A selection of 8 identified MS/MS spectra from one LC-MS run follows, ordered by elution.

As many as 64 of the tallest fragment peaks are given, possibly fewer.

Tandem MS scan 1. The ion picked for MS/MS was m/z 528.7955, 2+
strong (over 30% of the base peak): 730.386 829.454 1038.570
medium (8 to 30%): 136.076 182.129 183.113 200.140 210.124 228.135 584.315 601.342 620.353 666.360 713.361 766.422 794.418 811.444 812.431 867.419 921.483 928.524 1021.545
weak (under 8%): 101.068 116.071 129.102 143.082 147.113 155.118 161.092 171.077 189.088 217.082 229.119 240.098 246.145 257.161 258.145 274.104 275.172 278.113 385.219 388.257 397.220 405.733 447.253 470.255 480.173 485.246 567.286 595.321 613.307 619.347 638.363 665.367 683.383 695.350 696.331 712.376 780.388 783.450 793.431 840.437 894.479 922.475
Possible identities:
1. QVVERAQQV (99%)
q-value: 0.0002; Protein match: Flotillin-1 (FLOT1, O75955)
Fragment assignments:
mz,ion
829.454,y7
730.386,y6
794.418,b7-NH3
200.140,a2
713.361,y6-NH3
928.524,y8
921.483,b8-H2O
228.135,b2
584.315,y5-NH3
812.431,y7-NH3
210.124,b2-H2O
601.342,y5
666.360,b6-NH3
811.444,b7
922.475,b8-NH3
229.119,y2-NH3
712.376,y6-H2O
595.321,b5-NH3
683.383,b6
470.255,b8(2+)
783.450,a7
793.431,b7-H2O
485.246,int(ERAQ)
397.220,b7-H2O(2+)
385.219,int(VER)
246.145,y2

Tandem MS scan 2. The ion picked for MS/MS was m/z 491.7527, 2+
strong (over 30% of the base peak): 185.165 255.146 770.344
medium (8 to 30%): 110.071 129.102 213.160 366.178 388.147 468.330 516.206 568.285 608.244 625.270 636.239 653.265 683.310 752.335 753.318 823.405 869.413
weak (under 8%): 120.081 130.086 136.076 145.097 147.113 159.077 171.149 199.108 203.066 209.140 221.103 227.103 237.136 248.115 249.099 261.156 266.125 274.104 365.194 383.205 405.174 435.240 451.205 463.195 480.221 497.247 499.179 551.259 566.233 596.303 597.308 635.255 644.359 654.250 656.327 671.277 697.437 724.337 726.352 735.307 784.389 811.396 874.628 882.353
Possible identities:
1. LVSDANQHV (99%)
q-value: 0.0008; Protein match: Serine/threonine-protein phosphatase 2A 65 kDa regulatory subunit A alpha isoform (PPP2R1A, P30153)
Fragment assignments:
mz,ion
185.165,a2
770.344,y7
255.146,y2
568.285,y5
110.071,immonium H
213.160,b2
753.318,y7-NH3
752.335,y7-H2O
366.178,y3-NH3
388.147,int(SDAN)
869.413,y8
683.310,y6
497.247,y4
365.194,y3-H2O
203.066,int(SD)
274.104,int(SDA)
237.136,y2-H2O
551.259,y5-NH3
451.205,int(ANQH)
383.205,y3
266.125,int(QH)
480.221,y4-NH3

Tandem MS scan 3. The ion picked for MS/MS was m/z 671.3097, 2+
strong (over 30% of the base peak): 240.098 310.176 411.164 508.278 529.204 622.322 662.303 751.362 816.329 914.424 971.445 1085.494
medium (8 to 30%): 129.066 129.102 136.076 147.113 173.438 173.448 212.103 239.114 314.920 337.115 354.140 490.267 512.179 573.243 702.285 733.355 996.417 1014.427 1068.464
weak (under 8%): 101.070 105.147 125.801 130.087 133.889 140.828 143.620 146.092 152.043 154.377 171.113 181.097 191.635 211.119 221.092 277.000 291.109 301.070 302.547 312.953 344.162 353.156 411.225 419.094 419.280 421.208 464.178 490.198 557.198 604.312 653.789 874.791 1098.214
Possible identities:
1. QQNGYENPTYK (99%)
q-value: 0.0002; Protein match: Amyloid-beta precursor protein (APP, P05067)
Fragment assignments:
mz,ion
508.278,y4
816.329,b7-H2O
751.362,y6
971.445,y8
1085.494,y9
662.303,prec-H2O(2+)
411.164,b4-NH3
310.176,y2
240.098,b2-NH3
914.424,y7
622.322,y5
136.076,immonium Y
733.355,y6-H2O
1068.464,y9-NH3
702.285,b6-H2O
1014.427,b9-H2O
354.140,b3-NH3
147.113,y1
212.103,int(NP)
490.267,y4-H2O
129.102,y1-H2O
239.114,b2-H2O
573.243,b5-H2O
353.156,b3-H2O
130.087,y1-NH3
101.070,a1
604.312,y5-H2O
464.178,int(NGYE)
411.225,y3
221.092,int(GY)

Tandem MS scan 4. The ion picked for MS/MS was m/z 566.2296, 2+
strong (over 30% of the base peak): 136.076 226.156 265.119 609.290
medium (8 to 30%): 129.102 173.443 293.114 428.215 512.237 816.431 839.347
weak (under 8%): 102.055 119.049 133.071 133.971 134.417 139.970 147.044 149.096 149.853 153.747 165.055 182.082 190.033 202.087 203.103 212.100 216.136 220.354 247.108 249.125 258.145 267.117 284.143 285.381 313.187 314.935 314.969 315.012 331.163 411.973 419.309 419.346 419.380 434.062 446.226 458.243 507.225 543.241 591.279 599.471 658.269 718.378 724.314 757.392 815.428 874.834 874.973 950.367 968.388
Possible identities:
1. YEDDPKSDY (99%)
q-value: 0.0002; Protein match: Transcription factor SOX-6 (SOX6, P35712)
Fragment assignments:
mz,ion
136.076,immonium Y
609.290,y5
265.119,a2
226.156,int(PK)
428.215,int(DPKS)
293.114,b2
512.237,y4
839.347,y7
182.082,y1
591.279,y5-H2O
313.187,int(PKS)
968.388,y8
724.314,y6
102.055,immonium E
331.163,int(KSD)
216.136,int(KS)

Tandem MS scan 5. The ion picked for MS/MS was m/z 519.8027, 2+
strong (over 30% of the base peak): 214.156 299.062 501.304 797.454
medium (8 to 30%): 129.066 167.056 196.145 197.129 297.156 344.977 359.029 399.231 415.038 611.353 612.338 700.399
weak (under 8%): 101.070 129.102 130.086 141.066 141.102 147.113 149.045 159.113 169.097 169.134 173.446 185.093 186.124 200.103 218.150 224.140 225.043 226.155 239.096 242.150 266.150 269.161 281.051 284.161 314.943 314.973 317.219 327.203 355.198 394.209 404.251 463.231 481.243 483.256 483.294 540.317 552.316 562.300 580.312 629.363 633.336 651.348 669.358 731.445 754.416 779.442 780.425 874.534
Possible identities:
1. QIPAQPSVAK (99%)
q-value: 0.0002; Protein match: Protein PRRC2C (PRRC2C, Q9Y520)
Fragment assignments:
mz,ion
797.454,y8
501.304,y5
214.156,a2
297.156,int(PAQ)
700.399,y7
399.231,y8(2+)
612.338,y6-NH3
611.353,y6-H2O
169.097,int(PA)
129.102,y1-H2O
101.070,a1
284.161,int(PSV)
580.312,int(PAQPSV)
224.140,b2-H2O
242.150,b2
355.198,int(PSVA)
141.102,int(PA-CO)
629.363,y6
218.150,y2
266.150,int(PSV-H2O)
483.294,y5-H2O
404.251,y4
147.113,y1
394.209,int(PAQP)
130.086,y1-NH3
185.093,int(PS)
481.243,int(PAQPS)
779.442,y8-H2O
317.219,y3
780.425,y8-NH3
200.103,int(AQ)

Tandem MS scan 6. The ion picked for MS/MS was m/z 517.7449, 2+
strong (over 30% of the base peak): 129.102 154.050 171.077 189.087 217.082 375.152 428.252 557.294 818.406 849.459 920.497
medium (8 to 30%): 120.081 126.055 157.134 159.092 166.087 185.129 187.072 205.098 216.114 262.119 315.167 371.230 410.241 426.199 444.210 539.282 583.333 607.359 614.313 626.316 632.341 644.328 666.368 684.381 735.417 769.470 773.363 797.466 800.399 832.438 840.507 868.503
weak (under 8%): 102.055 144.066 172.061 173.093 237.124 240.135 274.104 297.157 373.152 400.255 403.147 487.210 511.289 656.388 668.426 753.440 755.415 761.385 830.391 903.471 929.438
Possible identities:
1. SEGEKIEGW (99%)
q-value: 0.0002; Protein match: E3 ubiquitin-protein ligase listerin (LTN1, O94822)
Fragment assignments:
mz,ion
189.087,a2
818.406,y7
375.152,a4
428.252,int(GEKI)
217.082,b2
205.098,y1
262.119,y2
632.341,y5
159.092,immonium W
626.316,b6-H2O
315.167,int(GEK)
800.399,y7-H2O
644.328,b6
773.363,b7
371.230,int(EKI)
444.210,int(EGEK)
102.055,immonium E
274.104,b3
830.391,b8
373.152,y3-H2O
297.157,int(GEK-H2O)
929.438,y8-H2O
403.147,b4
761.385,y6
Further peaks fit a co-eluting peptide: IANQRITAF/2 at m/z 517.29, with y1 166.087, b2 185.129, y2 237.124, b5 583.333, y5 607.359, y6 735.417, b7 797.466, y7 849.459, b8 868.503, y8 920.497

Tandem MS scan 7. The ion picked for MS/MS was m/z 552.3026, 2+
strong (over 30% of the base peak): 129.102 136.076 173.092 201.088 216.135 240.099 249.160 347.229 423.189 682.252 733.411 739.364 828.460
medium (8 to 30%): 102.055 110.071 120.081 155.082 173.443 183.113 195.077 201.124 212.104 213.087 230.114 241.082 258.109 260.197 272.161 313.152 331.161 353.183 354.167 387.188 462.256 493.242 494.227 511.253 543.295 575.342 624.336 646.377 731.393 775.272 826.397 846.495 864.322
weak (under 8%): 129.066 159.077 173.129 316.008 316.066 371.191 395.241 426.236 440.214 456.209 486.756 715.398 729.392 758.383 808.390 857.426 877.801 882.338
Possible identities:
1. QEISALDSKI (99%)
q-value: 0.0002; Protein match: SWI/SNF-related matrix-associated actin-dependent regulator of chromatin subfamily D member 3 (SMARCD3, Q6STE5)
Fragment assignments:
mz,ion
733.411,y7
739.364,b7-H2O
347.229,y3
240.099,b2-H2O
241.082,b2-NH3
511.253,b5-H2O
102.055,immonium E
462.256,y4
258.109,b2
575.342,y5
230.114,a2
260.197,y2
846.495,y8
387.188,int(SALD)
646.377,y6
624.336,b6-H2O
313.152,int(DSK-H2O)
353.183,b3-H2O
826.397,b8-H2O
354.167,b3-NH3
543.295,prec-H2O(2+)
272.161,int(ISA)
331.161,int(DSK)
486.756,b9(2+)
440.214,b4-H2O
371.191,b3
715.398,y7-H2O

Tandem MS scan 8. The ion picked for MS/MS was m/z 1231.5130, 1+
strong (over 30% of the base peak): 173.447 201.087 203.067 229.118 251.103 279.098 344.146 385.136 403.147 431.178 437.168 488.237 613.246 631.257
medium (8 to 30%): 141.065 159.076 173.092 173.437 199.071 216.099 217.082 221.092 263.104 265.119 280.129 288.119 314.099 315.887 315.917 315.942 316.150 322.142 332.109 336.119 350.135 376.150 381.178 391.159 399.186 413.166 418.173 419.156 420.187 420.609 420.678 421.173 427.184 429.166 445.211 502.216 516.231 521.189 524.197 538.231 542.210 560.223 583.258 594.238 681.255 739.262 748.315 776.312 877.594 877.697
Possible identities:
1. AESDLDYGTNF (99%)
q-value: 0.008; Protein match: Ephrin type-A receptor 2 (EPHA2, P29317)
Fragment assignments:
mz,ion
431.178,int(SDLD)
201.087,b2
403.147,b4
488.237,a5
344.146,int(DLD)
613.246,b6-H2O
631.257,b6
437.168,int(DYGT)
173.092,a2
314.099,int(ESD-H2O)
332.109,int(ESD)
316.150,int(SDL)
420.187,y4-H2O
516.231,b5
336.119,int(DYG)
280.129,y2
776.312,b7-H2O
288.119,b3
381.178,y3
322.142,int(YGT)

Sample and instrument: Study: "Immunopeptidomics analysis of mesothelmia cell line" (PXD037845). Species sampled: Homo sapiens. Data were acquired on peptides that had not been treated with a protease. The peptides were measured on Orbitrap Fusion.